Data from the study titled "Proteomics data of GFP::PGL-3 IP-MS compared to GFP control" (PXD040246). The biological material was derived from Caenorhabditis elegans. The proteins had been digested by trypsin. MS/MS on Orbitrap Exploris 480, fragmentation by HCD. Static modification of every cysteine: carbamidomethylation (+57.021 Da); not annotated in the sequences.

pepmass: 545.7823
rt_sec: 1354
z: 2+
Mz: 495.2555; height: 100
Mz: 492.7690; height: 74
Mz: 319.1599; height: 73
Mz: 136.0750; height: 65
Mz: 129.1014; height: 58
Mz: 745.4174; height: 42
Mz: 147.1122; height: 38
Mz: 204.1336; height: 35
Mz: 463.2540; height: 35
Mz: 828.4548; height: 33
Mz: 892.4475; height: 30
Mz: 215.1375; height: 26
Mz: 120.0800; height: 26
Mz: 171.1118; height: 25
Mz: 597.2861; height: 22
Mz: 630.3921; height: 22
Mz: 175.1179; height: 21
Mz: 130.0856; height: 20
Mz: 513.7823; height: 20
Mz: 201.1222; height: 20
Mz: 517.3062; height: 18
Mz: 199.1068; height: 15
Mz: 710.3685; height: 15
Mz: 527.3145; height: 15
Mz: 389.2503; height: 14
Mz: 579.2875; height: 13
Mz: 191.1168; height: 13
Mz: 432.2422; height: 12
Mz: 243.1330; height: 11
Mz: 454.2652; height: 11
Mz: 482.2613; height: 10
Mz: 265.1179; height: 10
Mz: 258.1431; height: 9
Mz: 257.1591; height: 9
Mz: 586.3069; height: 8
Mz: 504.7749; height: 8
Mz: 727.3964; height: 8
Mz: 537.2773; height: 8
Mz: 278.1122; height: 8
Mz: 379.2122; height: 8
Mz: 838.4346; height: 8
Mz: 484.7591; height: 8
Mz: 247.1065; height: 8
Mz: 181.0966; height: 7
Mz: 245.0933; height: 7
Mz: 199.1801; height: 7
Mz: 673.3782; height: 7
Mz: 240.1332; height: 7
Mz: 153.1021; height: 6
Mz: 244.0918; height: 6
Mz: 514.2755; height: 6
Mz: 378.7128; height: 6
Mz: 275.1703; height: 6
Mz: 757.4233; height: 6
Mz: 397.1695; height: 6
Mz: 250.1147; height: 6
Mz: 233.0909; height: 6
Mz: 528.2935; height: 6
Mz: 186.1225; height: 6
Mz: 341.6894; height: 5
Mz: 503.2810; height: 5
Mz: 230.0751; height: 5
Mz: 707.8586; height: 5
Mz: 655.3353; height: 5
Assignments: 171.1118 [a2] | 175.1179 [y1] | 181.0966 [b2-H2O] | 199.1068 [b2] | 389.2503 [y3] | 397.1695 [b4-CH4SO] | 463.2540 [y8-CH4SO^2+] | 495.2555 [y8^2+] | 513.7823 [precursor-CH4SO^2+] | 517.3062 [y4] | 630.3921 [y5] | 745.4174 [y6] | 828.4548 [y7-CH4SO] | 892.4475 [y7]
Likeliest peptide: TPM[+15.9949]DLQTIR
Confidence: very strong, 99%
Not ruled out: n/a
Mods: oxidation on M3
Molecular formula: C45H79N13O16S
Theoretical neutral mass: 1089.5488 Da
Bond coverage: 7 of 8
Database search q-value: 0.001
Taxon: Caenorhabditis elegans
Order not shown by the fragments: T7-I8